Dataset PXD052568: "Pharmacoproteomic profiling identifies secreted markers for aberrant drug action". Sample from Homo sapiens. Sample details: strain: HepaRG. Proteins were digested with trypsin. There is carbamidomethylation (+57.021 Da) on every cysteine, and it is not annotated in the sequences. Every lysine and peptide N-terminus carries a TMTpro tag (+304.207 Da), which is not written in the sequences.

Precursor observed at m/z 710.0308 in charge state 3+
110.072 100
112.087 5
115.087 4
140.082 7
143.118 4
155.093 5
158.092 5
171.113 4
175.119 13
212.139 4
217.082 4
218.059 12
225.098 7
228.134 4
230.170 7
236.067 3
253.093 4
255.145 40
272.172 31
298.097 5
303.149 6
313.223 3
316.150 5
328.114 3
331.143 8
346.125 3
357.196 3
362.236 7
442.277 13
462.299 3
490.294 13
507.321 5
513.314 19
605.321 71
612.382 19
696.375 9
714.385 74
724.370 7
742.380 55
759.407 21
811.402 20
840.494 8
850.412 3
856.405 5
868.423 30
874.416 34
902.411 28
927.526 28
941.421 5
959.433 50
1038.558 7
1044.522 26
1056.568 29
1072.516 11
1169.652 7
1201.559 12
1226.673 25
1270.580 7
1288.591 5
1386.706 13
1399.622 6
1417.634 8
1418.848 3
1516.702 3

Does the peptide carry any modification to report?
None.

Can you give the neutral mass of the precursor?
Mass (neutral) 2127.071 Da, computed as (m/z − 1.00728) × 3.

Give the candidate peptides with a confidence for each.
{"GQDHCGIESEVVAGIPR": "99%"}

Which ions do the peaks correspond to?
* 110.072 = imm H
* 714.385 = a4
* 605.321 = b3
* 742.380 = b4
* 959.433 = b6
* 255.145 = y2-NH3
* 874.416 = a5
* 272.172 = y2
* 1056.568 = y10
* 927.526 = y9
* 902.411 = b5
* 1044.522 = a7
* 1226.673 = y12
* 612.382 = y6
* 513.314 = y5
* 442.277 = y4
* 490.294 = b2
* 175.119 = y1
* 1386.706 = y13
* 218.059 = internal CG
* 1201.559 = b8
* 1072.516 = b7
* 840.494 = y8
* 331.143 = internal CGI
* 1417.634 = b10
* 225.098 = internal DH-CO
* 1038.558 = y10-H2O
* 362.236 = b1
* 1169.652 = y11
* 1270.580 = b9-H2O
* 724.370 = b4-H2O
* 1399.622 = b10-H2O
* 298.097 = internal HC
* 941.421 = b6-H2O
* 158.092 = y1-NH3
* 316.150 = internal SEV
* 1288.591 = b9
* 112.087 = imm R-NH3
* 143.118 = internal GI-CO
* 228.134 = internal VAG
* 217.082 = internal ES
* 253.093 = internal DH
* 171.113 = internal GI
* 328.114 = internal ESE-H2O
* 346.125 = internal ESE
* 1516.702 = b11
* 462.299 = a2

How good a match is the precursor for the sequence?
Compared with the calculated m/z (710.0307), the error amounts to +0.1 ppm.

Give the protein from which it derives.
Cathepsin B (CTSB, P07858), residues 315 to 331.